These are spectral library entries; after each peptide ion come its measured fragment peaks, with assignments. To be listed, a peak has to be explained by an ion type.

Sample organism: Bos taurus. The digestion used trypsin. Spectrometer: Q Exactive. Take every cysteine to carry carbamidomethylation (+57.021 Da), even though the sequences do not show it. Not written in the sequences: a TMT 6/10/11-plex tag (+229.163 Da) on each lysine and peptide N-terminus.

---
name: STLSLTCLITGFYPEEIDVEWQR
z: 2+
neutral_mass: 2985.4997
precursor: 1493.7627
mz_values: [230.170, 717.367, 618.372, 418.251, 1105.612, 175.119, 1300.616, 531.335, 1218.697, 489.258, 992.531, 731.453, 832.512, 317.203, 120.081, 1768.793, 136.075, 356.145, 1667.778, 1463.678, 503.337, 703.457, 600.357, 584.256, 945.472, 713.436, 159.092, 1686.873, 964.531, 227.103, 390.255, 1484.743, 289.207, 286.150, 303.177, 199.107, 974.506, 101.071, 590.367, 814.482, 1074.511]
intensity_values: [100.0, 75.6, 63.7, 49.3, 48.4, 47.0, 41.6, 37.4, 37.2, 36.6, 33.1, 32.9, 31.7, 30.6, 23.2, 20.8, 20.8, 20.6, 19.0, 18.4, 18.3, 16.5, 15.3, 13.7, 13.5, 13.5, 12.8, 12.6, 12.4, 11.5, 11.4, 11.0, 11.0, 10.5, 10.0, 9.7, 9.6, 9.3, 9.3, 9.2, 8.9]
ann: ["intact tag", "y5", "b4", "b2", "b8", "y1", "y10", "b3", "b9", "y3", "b7", "b5", "b6", "b1", "imm F", "y14", "imm Y", "int(PEE)", "y13", "y11", "a3", "a5", "b4-H2O", "int(PEEID)", "y7", "b5-H2O", "imm W", "b13", "a7", "int(PE)", "a2", "prec-H2O^2", "a1", "y2-NH3", "y2", "int(PE-CO)", "b7-H2O", "imm Q", "a4", "b6-H2O", "y8"]
ID confidence: 0.99

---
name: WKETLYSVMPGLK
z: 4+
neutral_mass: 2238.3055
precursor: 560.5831
mz_values: [643.433, 683.891, 674.886, 546.381, 558.844, 376.275, 640.376, 230.170, 322.220, 136.076, 502.302, 104.053, 155.081, 489.362, 724.420, 733.426, 451.778, 159.092, 669.385, 493.297, 549.838, 268.165, 774.476, 798.948, 387.257, 387.744]
intensity_values: [100.0, 88.3, 76.5, 65.6, 62.5, 60.2, 51.2, 44.7, 44.3, 38.6, 38.2, 36.3, 25.9, 23.4, 19.9, 18.7, 14.7, 4.7, 4.6, 3.8, 3.7, 3.5, 3.4, 3.2, 3.1, 2.9]
ann: ["y4", "b7^2", "b7-H2O^2", "y3", "b5^2", "y1", "b6^2", "intact tag", "y4^2", "imm Y", "b4^2", "imm M", "int(PG)", "y2", "b8-H2O^2", "b8^2", "b3^2", "imm W", "y10^2", "b4-H2O^2", "b5-H2O^2", "int(PGL)", "y5", "b9^2", "b2^2", "y5^2"]
ID confidence: 0.99

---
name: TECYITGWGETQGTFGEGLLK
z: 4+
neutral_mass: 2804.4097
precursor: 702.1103
mz_values: [376.276, 489.360, 159.092, 136.076, 783.354, 120.081, 230.170, 620.291, 659.466, 896.437, 1054.508, 845.529, 187.071, 755.356, 460.261, 997.484, 602.445, 230.113, 159.077, 102.055, 992.604, 592.296, 133.043, 216.114, 101.071, 788.510, 287.135, 244.109, 868.442, 1150.672, 141.066, 244.091, 215.139, 205.097, 331.219, 269.124, 474.197, 1036.496, 345.157, 1240.582, 186.088]
intensity_values: [100.0, 86.0, 78.9, 72.1, 58.0, 52.5, 49.8, 39.7, 32.5, 26.0, 20.7, 19.1, 17.4, 16.9, 14.2, 13.9, 10.9, 9.9, 9.7, 8.6, 7.4, 7.2, 7.1, 7.0, 7.0, 6.8, 6.5, 6.4, 6.4, 5.8, 5.8, 5.6, 5.5, 5.2, 4.9, 4.8, 4.4, 4.2, 4.1, 4.0, 3.9]
ann: ["y1", "y2", "imm W", "imm Y", "b4", "imm F", "intact tag", "b3", "y4", "b5", "b7", "y6", "int(GE)", "a4", "b2", "b6", "y3", "int(TQ)", "int(TG)", "imm E", "y7", "a3", "imm C(cam)", "int(GW-CO)", "imm Q", "y5", "int(TQG)", "int(GW)", "a5", "y9", "int(TG-H2O)", "int(GEG)", "int(IT)", "int(FG)", "b1", "int(TQG-H2O)", "int(WGET)", "b7-H2O", "int(TGW)", "b8", "int(QG)"]
ID confidence: 0.99

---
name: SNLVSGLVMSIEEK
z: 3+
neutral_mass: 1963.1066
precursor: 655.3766
mz_values: [787.453, 376.276, 230.171, 634.363, 900.536, 505.320, 544.331, 834.479, 643.399, 999.608, 173.129, 965.520, 747.448, 104.053, 730.428, 872.540, 431.245, 102.056, 616.352, 516.337, 769.444, 201.124, 1199.664, 219.081, 215.139, 243.134, 487.311, 201.070]
intensity_values: [100.0, 85.9, 76.0, 70.9, 66.0, 51.8, 43.2, 32.9, 27.9, 22.5, 20.5, 19.6, 18.3, 17.9, 16.6, 16.4, 15.5, 13.0, 11.0, 10.6, 10.0, 10.0, 8.9, 7.4, 6.4, 6.2, 5.3, 5.2]
ann: ["b6", "y1", "intact tag", "y3", "b7", "y2", "b3", "y5", "b4", "b8", "int(SI-CO)", "y6", "y4", "imm M", "b5", "a7", "b2", "imm E", "y3-H2O", "a3", "b6-H2O", "int(SI)", "b10-H2O", "int(MS)", "int(IE-CO)", "int(IE)", "y2-H2O", "int(MS-H2O)"]
ID confidence: 0.99